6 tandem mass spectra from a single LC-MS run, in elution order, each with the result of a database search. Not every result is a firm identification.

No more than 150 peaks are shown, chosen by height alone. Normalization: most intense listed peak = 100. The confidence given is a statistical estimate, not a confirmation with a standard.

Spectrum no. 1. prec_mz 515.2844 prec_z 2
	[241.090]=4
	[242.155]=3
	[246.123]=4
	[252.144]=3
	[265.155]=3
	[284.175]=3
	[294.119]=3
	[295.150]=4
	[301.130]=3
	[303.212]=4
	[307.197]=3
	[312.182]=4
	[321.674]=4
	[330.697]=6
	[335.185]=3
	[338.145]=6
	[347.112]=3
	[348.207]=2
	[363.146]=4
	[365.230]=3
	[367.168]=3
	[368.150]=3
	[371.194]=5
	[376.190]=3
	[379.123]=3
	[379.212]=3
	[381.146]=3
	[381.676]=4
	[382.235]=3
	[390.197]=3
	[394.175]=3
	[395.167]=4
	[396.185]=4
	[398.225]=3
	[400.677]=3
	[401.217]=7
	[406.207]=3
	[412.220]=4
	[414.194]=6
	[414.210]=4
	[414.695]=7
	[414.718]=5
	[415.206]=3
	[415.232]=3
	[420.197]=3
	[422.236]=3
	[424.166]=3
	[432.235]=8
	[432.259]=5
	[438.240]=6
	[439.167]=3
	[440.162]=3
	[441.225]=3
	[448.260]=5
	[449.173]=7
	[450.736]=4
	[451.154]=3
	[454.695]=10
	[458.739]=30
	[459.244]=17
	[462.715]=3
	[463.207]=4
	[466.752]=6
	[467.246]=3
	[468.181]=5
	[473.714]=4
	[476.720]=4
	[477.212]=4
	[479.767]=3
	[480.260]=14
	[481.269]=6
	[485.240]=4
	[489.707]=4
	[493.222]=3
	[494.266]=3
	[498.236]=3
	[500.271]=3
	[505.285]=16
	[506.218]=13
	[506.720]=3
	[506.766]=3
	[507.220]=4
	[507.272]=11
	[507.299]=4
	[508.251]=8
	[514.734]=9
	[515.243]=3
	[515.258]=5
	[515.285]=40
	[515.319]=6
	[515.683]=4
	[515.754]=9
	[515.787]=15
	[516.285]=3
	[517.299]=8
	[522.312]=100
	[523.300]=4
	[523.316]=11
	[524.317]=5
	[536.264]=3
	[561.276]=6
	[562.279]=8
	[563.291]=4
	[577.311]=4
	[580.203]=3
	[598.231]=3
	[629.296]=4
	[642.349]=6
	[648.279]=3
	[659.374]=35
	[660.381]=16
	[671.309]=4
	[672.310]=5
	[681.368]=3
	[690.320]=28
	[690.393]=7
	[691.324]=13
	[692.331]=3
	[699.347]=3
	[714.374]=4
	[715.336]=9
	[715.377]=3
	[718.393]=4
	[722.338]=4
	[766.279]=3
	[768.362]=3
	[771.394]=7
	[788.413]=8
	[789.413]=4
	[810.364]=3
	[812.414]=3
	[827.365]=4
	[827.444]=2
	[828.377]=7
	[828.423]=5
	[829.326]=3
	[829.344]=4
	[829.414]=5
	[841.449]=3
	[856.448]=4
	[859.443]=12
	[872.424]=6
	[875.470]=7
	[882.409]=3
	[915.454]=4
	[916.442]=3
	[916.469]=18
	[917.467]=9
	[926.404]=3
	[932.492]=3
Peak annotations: [(312.182, "y2"), (522.312, "y4"), (659.374, "y5"), (788.413, "y6"), (859.443, "y7"), (916.469, "y8"), (458.739, "y8^2+"), (371.194, "b4"), (508.251, "b5"), (718.393, "b7"), (295.150, "y2-NH3"), (505.285, "y4-NH3"), (642.349, "y5-NH3"), (321.674, "y5-NH3^2+"), (771.394, "y6-NH3"), (841.449, "y7-H2O"), (690.393, "a7"), (506.766, "parent-NH3^2+"), (515.285, "parent^2+"), (338.145, "int. AEH"), (395.167, "int. GAEH"), (459.244, "y8^2+ iso1"), (523.316, "y4 iso1"), (524.317, "y4 iso2"), (660.381, "y5 iso1"), (789.413, "y6 iso1"), (917.467, "y8 iso1")]
Peptide matches:
1. LGAEHPLHR | 90%
Bonds covered: 6 of 8

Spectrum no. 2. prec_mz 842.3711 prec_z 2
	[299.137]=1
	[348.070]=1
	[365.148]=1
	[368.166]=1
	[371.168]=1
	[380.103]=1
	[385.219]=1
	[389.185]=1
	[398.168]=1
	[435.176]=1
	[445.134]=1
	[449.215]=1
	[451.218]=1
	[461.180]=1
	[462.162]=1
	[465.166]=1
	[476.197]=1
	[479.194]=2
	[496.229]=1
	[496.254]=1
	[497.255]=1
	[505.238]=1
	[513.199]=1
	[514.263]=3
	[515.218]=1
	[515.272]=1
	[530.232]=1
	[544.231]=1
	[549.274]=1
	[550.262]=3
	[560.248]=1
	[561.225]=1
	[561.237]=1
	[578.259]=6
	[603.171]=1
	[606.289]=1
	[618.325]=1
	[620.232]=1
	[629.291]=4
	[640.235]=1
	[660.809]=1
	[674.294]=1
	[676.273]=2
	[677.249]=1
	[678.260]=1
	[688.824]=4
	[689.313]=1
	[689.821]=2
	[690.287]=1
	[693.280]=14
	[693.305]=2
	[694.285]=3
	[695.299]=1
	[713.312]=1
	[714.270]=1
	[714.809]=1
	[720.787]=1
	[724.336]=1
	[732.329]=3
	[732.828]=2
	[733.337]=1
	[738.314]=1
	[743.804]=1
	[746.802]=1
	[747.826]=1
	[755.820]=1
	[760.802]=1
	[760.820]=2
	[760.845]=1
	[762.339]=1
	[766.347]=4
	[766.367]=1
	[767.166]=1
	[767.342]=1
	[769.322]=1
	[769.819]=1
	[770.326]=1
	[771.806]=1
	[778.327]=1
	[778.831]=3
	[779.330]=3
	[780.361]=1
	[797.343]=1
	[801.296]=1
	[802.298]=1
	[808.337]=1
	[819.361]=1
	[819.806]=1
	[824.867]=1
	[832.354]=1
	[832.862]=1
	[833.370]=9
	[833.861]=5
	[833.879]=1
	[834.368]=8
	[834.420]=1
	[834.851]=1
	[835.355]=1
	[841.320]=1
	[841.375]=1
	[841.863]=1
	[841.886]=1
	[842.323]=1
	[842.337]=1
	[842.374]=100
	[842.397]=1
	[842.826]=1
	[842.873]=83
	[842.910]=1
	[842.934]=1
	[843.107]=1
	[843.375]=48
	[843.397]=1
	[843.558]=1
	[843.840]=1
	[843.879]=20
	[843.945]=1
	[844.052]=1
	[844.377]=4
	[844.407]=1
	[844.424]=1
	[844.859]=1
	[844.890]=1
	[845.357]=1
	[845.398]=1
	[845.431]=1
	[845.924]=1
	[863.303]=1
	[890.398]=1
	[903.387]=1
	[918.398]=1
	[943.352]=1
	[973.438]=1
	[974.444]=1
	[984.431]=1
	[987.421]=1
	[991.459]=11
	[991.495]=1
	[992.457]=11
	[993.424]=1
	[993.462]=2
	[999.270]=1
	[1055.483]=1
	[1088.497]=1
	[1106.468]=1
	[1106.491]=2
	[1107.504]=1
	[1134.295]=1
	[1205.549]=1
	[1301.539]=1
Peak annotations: -
Peptide matches: none found

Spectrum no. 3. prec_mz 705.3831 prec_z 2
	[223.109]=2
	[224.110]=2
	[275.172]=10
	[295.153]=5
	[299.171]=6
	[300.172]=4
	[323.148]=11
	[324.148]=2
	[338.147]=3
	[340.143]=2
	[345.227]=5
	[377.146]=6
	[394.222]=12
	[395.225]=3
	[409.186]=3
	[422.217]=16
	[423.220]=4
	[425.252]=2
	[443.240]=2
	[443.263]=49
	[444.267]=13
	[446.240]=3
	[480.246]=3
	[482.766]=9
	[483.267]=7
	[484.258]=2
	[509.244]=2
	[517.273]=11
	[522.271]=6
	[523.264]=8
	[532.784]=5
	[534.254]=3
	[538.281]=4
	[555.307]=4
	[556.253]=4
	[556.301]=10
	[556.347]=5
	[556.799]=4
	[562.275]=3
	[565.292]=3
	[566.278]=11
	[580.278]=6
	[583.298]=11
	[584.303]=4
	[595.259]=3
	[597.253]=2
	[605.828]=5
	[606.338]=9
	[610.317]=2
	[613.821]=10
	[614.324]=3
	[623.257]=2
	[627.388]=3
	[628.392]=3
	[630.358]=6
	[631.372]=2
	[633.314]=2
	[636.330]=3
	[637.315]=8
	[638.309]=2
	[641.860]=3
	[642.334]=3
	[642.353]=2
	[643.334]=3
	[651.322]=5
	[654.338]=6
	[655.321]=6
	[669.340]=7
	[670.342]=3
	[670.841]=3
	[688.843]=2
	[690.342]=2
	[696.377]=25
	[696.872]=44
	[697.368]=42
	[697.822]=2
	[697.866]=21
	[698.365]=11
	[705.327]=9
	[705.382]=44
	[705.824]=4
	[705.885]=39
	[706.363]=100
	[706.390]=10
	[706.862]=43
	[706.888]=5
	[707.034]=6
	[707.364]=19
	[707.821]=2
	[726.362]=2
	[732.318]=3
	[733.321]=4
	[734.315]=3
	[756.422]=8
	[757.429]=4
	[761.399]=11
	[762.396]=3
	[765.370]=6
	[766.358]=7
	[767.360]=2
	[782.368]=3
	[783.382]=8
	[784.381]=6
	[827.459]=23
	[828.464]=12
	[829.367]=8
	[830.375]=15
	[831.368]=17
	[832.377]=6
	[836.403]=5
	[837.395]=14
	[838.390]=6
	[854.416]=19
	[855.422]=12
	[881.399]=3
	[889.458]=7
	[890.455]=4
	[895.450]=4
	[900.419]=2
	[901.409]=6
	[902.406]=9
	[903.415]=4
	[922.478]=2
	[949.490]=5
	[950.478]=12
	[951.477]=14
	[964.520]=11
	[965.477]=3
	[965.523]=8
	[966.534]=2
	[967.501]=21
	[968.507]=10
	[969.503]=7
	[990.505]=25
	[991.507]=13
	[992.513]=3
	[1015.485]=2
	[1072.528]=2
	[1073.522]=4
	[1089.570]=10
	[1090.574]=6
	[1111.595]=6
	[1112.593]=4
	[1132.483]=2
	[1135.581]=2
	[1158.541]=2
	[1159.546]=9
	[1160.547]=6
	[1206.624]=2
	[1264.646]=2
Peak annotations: [(517.273, "y4"), (654.338, "y5"), (783.382, "y6"), (854.416, "y7"), (967.501, "y8"), (484.258, "y8^2+"), (443.263, "b4"), (556.347, "b5"), (627.388, "b6"), (756.422, "b7"), (637.315, "y5-NH3"), (765.370, "y6-H2O"), (766.358, "y6-NH3"), (836.403, "y7-H2O"), (837.395, "y7-NH3"), (949.490, "y8-H2O"), (950.478, "y8-NH3"), (425.252, "b4-H2O"), (696.377, "parent-H2O^2+"), (696.872, "parent-NH3^2+"), (705.382, "parent^2+"), (338.147, "int. AEH"), (444.267, "b4 iso1"), (628.392, "b6 iso1"), (697.368, "parent-NH3^2+ iso1"), (697.866, "parent-NH3^2+ iso2"), (698.365, "parent-NH3^2+ iso3"), (705.885, "parent^2+ iso1"), (706.390, "parent^2+ iso2"), (706.888, "parent^2+ iso3"), (757.429, "b7 iso1"), (767.360, "y6-NH3 iso1"), (784.381, "y6 iso1"), (855.422, "y7 iso1"), (951.477, "y8-NH3 iso1"), (968.507, "y8 iso1"), (969.503, "y8 iso2")]
Peptide matches:
1. VKQSLAEHQQNK | 65%

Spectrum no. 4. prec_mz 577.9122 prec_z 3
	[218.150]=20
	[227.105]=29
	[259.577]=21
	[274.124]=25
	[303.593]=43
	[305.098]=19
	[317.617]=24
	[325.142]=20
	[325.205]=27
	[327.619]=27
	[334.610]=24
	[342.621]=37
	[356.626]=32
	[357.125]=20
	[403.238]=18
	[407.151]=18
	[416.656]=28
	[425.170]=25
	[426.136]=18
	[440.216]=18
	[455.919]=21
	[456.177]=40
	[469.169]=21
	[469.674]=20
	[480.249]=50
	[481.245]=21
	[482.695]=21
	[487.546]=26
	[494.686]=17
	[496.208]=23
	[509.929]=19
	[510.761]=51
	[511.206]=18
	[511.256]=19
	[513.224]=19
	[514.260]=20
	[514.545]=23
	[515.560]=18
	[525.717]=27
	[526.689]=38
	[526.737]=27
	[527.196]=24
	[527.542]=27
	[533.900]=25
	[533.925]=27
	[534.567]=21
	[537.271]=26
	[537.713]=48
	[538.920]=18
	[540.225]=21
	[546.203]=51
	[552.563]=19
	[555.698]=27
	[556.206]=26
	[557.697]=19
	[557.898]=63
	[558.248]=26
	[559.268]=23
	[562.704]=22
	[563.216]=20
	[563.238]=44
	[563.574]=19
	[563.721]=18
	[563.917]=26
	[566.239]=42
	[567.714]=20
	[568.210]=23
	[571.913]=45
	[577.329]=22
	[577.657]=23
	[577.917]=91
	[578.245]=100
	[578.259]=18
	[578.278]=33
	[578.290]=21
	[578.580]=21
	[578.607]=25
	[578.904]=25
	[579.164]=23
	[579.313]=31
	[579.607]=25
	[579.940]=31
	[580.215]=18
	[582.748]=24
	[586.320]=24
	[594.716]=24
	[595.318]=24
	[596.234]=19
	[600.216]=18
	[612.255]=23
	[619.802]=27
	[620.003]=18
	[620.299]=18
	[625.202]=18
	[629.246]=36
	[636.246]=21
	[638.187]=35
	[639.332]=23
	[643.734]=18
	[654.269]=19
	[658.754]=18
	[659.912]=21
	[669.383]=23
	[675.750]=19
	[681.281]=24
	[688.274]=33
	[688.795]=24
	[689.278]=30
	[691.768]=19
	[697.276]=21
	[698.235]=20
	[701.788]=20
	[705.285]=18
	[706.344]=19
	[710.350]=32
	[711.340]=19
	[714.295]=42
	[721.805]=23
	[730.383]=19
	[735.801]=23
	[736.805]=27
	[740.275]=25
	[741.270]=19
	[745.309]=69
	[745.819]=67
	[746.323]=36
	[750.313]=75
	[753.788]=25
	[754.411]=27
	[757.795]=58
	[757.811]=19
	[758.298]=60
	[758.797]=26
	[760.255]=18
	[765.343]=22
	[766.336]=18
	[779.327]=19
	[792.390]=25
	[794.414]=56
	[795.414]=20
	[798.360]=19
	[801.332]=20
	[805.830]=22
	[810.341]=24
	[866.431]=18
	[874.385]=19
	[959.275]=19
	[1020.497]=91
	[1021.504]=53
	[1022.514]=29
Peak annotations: -
Peptide matches: none found

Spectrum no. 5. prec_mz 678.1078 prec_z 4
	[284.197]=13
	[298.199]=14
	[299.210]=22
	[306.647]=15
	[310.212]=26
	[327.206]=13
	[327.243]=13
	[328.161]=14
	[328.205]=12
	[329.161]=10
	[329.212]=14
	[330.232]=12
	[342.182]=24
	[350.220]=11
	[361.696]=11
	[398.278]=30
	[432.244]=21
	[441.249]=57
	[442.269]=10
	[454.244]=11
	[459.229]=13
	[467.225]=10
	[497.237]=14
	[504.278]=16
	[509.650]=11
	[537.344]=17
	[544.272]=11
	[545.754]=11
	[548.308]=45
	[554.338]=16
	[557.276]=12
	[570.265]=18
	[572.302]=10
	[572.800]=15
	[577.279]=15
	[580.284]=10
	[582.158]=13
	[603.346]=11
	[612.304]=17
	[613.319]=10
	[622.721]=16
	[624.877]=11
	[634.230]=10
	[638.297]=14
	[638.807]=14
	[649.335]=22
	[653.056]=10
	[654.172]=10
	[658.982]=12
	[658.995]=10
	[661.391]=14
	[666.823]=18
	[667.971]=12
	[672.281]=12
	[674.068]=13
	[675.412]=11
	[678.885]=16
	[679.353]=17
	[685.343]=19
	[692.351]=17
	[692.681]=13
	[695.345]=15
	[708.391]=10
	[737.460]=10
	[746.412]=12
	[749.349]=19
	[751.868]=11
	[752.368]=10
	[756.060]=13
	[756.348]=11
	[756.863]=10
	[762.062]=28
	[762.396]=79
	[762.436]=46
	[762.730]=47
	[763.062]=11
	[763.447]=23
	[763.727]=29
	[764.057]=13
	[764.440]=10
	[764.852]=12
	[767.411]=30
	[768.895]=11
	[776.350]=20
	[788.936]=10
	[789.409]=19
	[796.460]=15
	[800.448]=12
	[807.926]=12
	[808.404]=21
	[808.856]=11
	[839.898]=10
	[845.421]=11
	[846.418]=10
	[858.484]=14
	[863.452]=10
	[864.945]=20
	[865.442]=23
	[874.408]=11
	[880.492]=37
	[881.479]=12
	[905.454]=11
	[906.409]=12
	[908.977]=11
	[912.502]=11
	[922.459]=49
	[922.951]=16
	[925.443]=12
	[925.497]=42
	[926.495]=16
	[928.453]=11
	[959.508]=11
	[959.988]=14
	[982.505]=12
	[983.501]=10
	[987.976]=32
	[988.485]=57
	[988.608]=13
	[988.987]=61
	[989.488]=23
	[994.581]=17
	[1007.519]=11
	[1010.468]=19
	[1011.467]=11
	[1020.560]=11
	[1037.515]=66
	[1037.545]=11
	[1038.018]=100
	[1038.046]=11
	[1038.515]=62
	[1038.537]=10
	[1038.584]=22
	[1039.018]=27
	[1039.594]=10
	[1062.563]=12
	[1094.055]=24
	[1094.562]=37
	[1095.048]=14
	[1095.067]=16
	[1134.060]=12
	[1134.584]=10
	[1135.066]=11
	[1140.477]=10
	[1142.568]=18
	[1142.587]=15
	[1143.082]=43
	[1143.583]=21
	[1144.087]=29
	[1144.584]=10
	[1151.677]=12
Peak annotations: -
Peptide matches: no reliable match

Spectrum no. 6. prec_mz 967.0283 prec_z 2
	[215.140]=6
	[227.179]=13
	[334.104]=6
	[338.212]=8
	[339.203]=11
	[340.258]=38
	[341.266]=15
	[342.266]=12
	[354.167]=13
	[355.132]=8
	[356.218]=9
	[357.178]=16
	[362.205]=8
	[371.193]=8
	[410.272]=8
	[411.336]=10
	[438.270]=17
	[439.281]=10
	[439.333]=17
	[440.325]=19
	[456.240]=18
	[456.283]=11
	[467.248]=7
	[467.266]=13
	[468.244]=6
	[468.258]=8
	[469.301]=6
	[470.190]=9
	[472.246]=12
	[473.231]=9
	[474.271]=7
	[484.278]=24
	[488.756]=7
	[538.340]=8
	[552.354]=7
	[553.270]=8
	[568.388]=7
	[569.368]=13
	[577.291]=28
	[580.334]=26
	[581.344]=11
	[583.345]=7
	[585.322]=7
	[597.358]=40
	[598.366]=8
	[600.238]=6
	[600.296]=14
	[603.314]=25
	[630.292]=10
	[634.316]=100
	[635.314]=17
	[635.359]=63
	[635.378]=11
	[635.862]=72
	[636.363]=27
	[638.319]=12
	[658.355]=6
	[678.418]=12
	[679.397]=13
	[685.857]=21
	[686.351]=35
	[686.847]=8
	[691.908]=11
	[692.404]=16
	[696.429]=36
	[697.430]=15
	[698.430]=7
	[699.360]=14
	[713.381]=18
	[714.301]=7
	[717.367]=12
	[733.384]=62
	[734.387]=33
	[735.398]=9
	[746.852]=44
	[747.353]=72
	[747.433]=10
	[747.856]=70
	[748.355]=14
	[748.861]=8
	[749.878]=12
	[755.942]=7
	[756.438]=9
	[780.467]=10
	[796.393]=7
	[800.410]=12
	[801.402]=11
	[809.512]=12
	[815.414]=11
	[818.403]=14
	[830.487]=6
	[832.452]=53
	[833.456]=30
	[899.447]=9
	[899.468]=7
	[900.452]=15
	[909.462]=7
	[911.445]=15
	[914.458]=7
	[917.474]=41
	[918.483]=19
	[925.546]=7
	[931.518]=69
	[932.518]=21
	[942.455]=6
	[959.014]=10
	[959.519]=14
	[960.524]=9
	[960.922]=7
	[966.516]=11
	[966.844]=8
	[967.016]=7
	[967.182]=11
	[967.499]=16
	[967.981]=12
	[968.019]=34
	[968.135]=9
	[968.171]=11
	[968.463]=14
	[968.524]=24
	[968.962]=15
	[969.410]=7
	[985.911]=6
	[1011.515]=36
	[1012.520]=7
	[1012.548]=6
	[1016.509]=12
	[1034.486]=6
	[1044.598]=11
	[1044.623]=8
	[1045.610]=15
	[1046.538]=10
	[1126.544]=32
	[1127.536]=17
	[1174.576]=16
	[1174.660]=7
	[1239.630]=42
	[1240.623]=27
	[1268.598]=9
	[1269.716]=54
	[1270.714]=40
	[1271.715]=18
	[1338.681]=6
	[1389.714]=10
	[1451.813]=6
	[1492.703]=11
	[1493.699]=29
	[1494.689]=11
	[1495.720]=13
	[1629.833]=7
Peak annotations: -
Peptide matches: no peptide assigned

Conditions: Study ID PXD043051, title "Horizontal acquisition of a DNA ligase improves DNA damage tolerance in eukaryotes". organism=Adineta vaga. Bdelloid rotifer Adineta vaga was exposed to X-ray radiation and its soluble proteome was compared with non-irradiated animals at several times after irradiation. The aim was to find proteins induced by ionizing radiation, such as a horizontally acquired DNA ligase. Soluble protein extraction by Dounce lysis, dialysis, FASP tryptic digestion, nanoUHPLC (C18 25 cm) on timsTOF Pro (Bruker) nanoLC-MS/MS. Experimental condition: material: whole animal soluble protein extract. Protease used: trypsin. Tandem mass spectra were obtained on timsTOF Pro.